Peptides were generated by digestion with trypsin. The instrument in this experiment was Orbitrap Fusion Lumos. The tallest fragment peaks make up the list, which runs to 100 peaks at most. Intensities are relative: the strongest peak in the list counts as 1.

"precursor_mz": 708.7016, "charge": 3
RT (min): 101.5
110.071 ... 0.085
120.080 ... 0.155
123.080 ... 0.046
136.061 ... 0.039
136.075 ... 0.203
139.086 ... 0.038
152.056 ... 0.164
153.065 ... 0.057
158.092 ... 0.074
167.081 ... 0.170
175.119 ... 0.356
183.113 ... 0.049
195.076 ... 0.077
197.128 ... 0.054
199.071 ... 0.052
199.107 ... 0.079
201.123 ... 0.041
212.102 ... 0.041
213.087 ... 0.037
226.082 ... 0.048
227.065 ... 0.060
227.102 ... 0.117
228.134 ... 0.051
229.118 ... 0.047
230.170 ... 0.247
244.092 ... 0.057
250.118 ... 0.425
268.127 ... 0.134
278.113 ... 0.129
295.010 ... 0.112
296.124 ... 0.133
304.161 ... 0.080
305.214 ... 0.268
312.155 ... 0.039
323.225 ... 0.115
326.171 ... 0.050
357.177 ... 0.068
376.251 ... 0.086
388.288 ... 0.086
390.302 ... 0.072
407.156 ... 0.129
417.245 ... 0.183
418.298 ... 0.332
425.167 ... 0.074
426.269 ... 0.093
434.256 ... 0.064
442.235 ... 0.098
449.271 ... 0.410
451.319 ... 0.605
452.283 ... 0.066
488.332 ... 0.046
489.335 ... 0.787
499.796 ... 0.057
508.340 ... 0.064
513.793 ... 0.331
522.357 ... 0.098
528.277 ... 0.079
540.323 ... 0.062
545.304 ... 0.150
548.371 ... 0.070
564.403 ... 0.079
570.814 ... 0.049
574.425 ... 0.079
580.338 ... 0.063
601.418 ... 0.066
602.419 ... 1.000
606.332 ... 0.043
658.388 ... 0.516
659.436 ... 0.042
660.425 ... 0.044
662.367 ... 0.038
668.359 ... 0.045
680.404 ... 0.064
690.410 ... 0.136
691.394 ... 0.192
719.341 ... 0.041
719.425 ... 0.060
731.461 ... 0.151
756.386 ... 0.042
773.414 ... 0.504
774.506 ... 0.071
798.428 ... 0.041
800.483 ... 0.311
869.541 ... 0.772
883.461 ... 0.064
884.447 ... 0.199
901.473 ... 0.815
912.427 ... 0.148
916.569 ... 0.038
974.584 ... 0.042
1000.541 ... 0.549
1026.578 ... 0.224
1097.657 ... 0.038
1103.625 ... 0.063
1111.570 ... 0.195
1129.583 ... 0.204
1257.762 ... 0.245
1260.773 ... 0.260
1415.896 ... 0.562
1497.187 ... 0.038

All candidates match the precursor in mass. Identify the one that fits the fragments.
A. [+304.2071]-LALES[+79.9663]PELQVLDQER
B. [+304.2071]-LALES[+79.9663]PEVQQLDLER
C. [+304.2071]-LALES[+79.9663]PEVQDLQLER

C. b and y ions with a match: 8 for A, 11 for B and 13 for C.

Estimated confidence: 0.99
Assigned peaks:
y1	175.119
y2	304.161
y3	417.245
y4	545.304
y5	658.388
y6	773.414
y7	901.473
y8	1000.541
y9	1129.583
b1	418.298
b2	489.335
b3	602.419
b4	731.461
y1-17	158.092
y4-17	528.277
y6-17	756.386
y7-18	883.461
y7-17	884.447
y7-18^2	442.235
y9-18	1111.570
b5-98	800.483
b7-98	1026.578
a1	390.302
a3	574.425
PE-28 internal	199.107
EV-28 internal	201.123
PE internal	227.102
VQ internal	228.134
EV internal	229.118
QD internal	244.092
PEV internal	326.171
EVQ internal	357.177
whole tag	305.214